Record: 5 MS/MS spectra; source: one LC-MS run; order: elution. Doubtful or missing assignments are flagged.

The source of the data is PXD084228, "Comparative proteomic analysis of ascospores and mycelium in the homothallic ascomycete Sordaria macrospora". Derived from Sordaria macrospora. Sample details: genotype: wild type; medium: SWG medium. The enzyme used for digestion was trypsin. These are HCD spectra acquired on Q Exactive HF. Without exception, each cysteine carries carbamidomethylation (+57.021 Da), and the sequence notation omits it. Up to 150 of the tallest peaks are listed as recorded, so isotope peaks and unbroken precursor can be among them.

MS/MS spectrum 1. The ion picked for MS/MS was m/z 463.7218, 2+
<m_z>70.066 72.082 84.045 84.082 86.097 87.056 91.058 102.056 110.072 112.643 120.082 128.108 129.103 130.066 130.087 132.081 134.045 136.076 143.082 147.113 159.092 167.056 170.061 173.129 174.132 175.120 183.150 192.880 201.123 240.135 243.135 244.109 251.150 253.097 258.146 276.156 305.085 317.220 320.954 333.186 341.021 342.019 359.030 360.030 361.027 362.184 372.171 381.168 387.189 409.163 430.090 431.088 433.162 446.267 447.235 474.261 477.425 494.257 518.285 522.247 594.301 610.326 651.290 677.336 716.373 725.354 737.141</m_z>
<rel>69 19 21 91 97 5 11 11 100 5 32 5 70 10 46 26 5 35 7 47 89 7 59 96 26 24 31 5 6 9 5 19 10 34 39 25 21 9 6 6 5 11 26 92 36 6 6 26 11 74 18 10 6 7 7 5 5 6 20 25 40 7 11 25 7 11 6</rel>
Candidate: [+27.9949]-GWHLEEK
Probability correct: 0.50
Close rivals: something unlisted (prob. 0.50)
Measured neutral mass: 925.429 Da
Explained peaks: imm. H at 110.072, imm. L/I at 86.097, imm. K-NH3 at 84.082, imm. W at 159.092, b3 at 409.163, y1-H2O at 129.103, y1 at 147.113, y1-NH3 at 130.087, y2-H2O at 258.146, a3 at 381.168, b4 at 522.247, y2 at 276.156, imm. E-H2O at 84.045, y4 at 518.285, a2 at 244.109, imm. E at 102.056, b5 at 651.290, y3-H2O at 387.189

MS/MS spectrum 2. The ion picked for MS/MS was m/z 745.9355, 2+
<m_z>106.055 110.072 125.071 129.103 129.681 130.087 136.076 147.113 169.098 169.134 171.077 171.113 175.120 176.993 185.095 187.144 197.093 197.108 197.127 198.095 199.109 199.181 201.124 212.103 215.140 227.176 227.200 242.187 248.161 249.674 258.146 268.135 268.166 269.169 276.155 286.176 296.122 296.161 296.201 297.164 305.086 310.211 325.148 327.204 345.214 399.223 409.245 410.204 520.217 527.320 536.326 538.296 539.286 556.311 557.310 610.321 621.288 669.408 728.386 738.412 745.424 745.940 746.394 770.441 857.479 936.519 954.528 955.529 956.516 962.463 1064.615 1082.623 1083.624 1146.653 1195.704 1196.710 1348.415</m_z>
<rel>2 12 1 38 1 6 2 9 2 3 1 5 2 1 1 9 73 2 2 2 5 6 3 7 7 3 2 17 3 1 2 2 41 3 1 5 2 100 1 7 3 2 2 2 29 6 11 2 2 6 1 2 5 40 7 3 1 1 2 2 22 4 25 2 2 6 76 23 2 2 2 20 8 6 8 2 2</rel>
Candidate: [+27.9949]-APVIKPSTLPNPTK
Probability correct: 0.90
Intensity explained: 82%
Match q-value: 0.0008
Protein match: ATP citrate synthase (acl2, A0A8S8ZNP2)
Measured neutral mass: 1489.856 Da
Explained peaks: b3 at 296.161, y9 at 954.528, b2 at 197.093, a3 at 268.166, y5 at 556.311, y1-H2O at 129.103, y3 at 345.214, y9+i at 955.529, y10 at 1082.623, internal IK at 242.187, b4 at 409.245, internal TL-CO at 187.144, y1 at 147.113, y11 at 1195.704, y10+i at 1083.624, internal PN at 212.103, b3+i at 297.164, y5+i at 557.310, internal TL at 215.140, internal PSTL at 399.223, y1-NH3 at 130.087, y9-H2O at 936.519, b11 at 1146.653, internal PT-CO at 171.113, y5-NH3 at 539.286, internal PT at 199.109, y2 at 248.161, a3+i at 269.169, internal PSTLPN at 610.321, internal PV-CO at 169.134, y8 at 857.479, a2 at 169.098, internal PV at 197.127, y7 at 770.441, y5-H2O at 538.296, y11+i at 1196.710, internal PVI at 310.211, y10-H2O at 1064.615, b2+i at 198.095, y3-H2O at 327.204, internal PNPT at 410.204

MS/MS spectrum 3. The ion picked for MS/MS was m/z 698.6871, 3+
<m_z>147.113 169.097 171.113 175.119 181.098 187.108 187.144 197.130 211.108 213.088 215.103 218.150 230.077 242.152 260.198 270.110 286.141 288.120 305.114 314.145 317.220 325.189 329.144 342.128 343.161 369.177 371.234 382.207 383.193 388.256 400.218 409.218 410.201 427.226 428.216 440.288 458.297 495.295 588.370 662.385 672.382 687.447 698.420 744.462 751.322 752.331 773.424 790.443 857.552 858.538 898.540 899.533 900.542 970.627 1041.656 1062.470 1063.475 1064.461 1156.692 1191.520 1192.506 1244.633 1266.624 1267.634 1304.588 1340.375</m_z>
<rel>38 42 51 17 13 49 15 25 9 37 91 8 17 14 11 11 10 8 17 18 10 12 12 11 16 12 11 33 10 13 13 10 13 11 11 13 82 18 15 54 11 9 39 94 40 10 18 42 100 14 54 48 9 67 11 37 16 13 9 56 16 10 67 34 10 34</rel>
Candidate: VDATLNDVPDEIQGFPTIK with a sodium ion in place of a proton (+21.982 Da) (unlocalised)
Probability correct: 0.90
Protein match: Protein disulfide-isomerase (SMACR_00384, A0A8S8ZR77)
Measured neutral mass: 2093.039 Da
Explained peaks: b2 at 215.103, y4 at 458.297, b11 at 1191.520, y6 at 662.385, a2 at 187.108, y7 at 790.443, b7 at 751.322, y1 at 147.113, b10 at 1062.470, y7-NH3 at 773.424, b10+i at 1063.475, y4-H2O at 440.288, internal ATLN at 400.218, b4-H2O at 369.177, internal DAT-H2O at 270.110, internal PDE at 342.128, y2 at 260.198, internal EIQG at 428.216, b3 at 286.141, y11 at 1244.633, b7+i at 752.331, b12 at 1304.588, internal DAT at 288.120

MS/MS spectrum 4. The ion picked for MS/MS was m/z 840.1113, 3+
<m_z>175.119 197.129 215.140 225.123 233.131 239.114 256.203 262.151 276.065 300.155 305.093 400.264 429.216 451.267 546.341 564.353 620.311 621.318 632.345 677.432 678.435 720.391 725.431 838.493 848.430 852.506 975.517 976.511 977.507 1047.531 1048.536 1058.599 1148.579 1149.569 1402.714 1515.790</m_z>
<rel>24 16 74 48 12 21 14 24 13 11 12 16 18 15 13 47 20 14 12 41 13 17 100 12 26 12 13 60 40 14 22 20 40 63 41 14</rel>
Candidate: HTIVLIGDGSFQVTAQEVSQMVR with an M+3 precursor
Probability correct: 0.90
Intensity explained: 33%
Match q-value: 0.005
Protein match: Pyruvate decarboxylase (SMACR_03633, A0A8S9A2M8)
Measured neutral mass: 2517.312 Da (M+3 peak)
Explained peaks: b5 at 564.353, b6 at 677.432, y10 at 1148.579, y7 at 848.430, y1 at 175.119, y9+i at 1048.536, b2 at 239.114, y5 at 620.311, b4 at 451.267, y9 at 1047.531, y5+i at 621.318, b5-H2O at 546.341, b10-H2O at 975.517, b6+i at 678.435

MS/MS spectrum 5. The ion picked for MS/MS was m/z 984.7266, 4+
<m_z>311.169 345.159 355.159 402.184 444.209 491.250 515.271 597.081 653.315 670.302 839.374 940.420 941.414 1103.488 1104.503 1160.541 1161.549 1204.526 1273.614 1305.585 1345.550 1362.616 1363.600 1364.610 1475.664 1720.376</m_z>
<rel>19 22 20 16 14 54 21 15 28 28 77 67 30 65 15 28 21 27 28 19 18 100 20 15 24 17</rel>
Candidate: YVIDPQETVDLVDEN[+0.9840]TIGICAILGTTYTGEYEDVK with an M+1 precursor
Probability correct: 0.50
Close rivals: YVIDPQETVDLVDENTIGICAILGTTYTGEYEDVK with an M+2 precursor (prob. 0.40)
The 1 Da shift has two readings: isotope or deamidation.
Protein match: Glutamate decarboxylase (SMACR_12755, A0A8S8ZNC3)
Measured neutral mass: 3934.877 Da (M+1 peak)
Explained peaks under the best match: y12 at 1362.616, y7 at 839.374, y8 at 940.420, y9 at 1103.488, b4 at 491.250, b11 at 1273.614, internal PQETVD at 670.302, y5 at 653.315, b10 at 1160.541, y10 at 1204.526, y13 at 1475.664, internal ICA at 345.159, b10+i at 1161.549, internal PQE at 355.159, y11 at 1305.585, y12-NH3 at 1345.550